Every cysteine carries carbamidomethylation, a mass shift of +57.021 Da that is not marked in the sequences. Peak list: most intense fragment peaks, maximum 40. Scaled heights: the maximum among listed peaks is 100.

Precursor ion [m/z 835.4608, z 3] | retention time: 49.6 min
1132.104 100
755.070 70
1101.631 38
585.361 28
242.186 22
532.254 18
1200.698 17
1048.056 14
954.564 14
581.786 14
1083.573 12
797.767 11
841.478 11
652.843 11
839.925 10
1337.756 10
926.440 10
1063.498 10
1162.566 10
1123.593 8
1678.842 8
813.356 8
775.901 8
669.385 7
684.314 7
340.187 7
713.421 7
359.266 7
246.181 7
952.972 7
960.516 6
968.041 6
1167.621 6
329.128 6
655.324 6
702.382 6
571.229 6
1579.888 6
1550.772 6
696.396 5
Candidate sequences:
  IKPACNQIELHVFLQQPELVK	0.99
Modified residues: only the fixed ones | Chemical formula: C114H186N30O31S | Precursor error: -0.6 ppm | Explained intensity: 80% | Bond coverage: 15 of 20 | Protein's organism: Psylliodes chrysocephalus
Assigned peaks: {"242.19": "b2", "246.18": "y2", "329.13": "int PAC", "340.19": "int PEL", "359.27": "y3", "571.23": "int PACNQ", "585.36": "y5", "652.84": "b11^2+", "669.39": "y11^2+", "684.31": "int PACNQI", "696.40": "y6-NH3", "702.38": "b12^2+", "713.42": "y6", "755.07": "y19^3+", "797.77": "y20^3+", "841.48": "y7", "954.56": "y8", "960.52": "b16^2+", "968.04": "y16^2+", "1048.06": "y17^2+", "1083.57": "y18^2+", "1101.63": "y9", "1123.59": "y19-NH3^2+", "1132.10": "y19^2+", "1167.62": "b10", "1200.70": "y10", "1337.76": "y11", "1579.89": "y13"}

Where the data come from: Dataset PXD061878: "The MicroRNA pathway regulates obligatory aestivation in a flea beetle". The material is from Psylliodes chrysocephalus. The sample: material: whole body, adult females (pool of 4). Protein cleavage by trypsin. The instrument was Q Exactive, and the fragmentation method was HCD.